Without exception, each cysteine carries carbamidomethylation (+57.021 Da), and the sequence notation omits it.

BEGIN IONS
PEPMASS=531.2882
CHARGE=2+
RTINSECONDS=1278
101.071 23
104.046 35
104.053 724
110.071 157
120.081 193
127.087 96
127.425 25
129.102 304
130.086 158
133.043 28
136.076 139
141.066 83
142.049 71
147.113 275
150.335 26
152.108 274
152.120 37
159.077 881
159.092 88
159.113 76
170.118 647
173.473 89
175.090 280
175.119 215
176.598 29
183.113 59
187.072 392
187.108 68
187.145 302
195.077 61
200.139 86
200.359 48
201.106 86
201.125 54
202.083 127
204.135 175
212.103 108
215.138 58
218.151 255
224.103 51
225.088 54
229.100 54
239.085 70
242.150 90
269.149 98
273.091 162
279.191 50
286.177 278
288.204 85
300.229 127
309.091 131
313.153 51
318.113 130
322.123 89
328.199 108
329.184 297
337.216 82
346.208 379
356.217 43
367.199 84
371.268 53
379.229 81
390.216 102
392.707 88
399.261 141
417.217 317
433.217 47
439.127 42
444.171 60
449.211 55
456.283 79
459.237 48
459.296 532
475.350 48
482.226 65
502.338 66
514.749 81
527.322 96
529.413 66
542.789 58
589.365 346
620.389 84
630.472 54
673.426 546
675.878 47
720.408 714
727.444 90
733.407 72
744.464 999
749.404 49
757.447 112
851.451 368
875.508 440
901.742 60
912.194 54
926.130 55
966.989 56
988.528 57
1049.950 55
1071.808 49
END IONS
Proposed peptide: DAMAK(hib)IQAK
Est. probability: 0.90
Lower-ranked matches: nothing close
Formula: C45H80N12O15S
Mass error: +3.0 ppm
Bonds covered: 7 of 8
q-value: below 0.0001
From protein: Reticulon-4 (Rtn4, Q99P72)
Location: 1145-1153
Protein's organism: Mus musculus
Precursor neutral mass: 1060.562 Da
Order not fixed by the main ion series: D1-A2
Labelled peaks: imm(Q) = 101.071, imm(M) = 104.053, y1-H2O = 129.102, y1-NH3 = 130.086, y1 = 147.113, a2 = 159.077, b2 = 187.072, y2-H2O = 200.139, y2-NH3 = 201.125, y2 = 218.151, b3 = 318.113, y3-H2O = 328.199, y3-NH3 = 329.184, y5++ = 337.216, y3 = 346.208, int AK(hib)I = 399.261, int MAK(hib) = 417.217, int K(hib)IQ = 456.283, y4 = 459.296, int AK(hib)IQ = 527.322, y5 = 673.426, y6-NH3 = 727.444, y6 = 744.464, y7 = 875.508

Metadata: The analysed material came from Mus musculus. Digested with trypsin. Note that the data were acquired on Q Exactive Plus with HCD fragmentation.